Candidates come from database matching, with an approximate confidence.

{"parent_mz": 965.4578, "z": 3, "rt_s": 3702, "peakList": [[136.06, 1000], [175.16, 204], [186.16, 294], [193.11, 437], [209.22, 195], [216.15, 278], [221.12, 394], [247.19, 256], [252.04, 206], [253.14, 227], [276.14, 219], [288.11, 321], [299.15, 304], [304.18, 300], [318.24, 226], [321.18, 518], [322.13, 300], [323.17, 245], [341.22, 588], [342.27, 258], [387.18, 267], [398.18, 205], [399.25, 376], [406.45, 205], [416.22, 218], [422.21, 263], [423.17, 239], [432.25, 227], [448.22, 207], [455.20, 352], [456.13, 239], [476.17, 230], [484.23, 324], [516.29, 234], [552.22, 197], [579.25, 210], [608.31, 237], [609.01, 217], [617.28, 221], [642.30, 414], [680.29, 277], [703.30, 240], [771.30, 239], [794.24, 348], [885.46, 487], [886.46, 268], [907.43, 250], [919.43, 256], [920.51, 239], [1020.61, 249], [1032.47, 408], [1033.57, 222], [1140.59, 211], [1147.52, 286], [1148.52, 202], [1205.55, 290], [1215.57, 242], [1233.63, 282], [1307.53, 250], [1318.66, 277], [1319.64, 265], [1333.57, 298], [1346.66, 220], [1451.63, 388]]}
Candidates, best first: {"IRQEDENFNSLLQN(+0.98)GDILNSSTEEK": 0.90}
Mods: deamidation on N14
Formula: C120H192N34O49
Theoretical neutral mass: 2893.3577 Da
Error: -2.1 ppm
Backbone bonds with an ion: 14 of 24
Taxon: Homo sapiens
Ions assigned:
ion	m/z
y2	276.14
y6	680.29
y7	794.24
y8	907.43
y9	1020.61
y12	1307.53
b2²⁺	136.06
b3	398.18
b5	642.30
b6	771.30
b7	885.46
b8	1032.47
b10	1233.63
b10²⁺	617.28
b11	1346.66
y3-H2O	387.18
b2-NH3	253.14
b10-H2O	1215.57
a10	1205.55
a11	1318.66
b7 isotope	886.46
b8 isotope	1033.57

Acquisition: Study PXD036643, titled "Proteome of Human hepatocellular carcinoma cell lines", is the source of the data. Source organism: Homo sapiens. Sample conditions: run type: fraction series; strain: HCCLM3; material: cultured cells; health: hepatocellular carcinoma; medium: DMEM with 10% fetal bovine serum; extract: whole-cell lysate tryptic peptides, high-pH reversed-phase fractionated; fraction: 3. Digestion was done with trypsin. The instrument in this experiment was Q Exactive HF; ions were fragmented by HCD. MS2 resolution: low (0.5 m/z tolerance).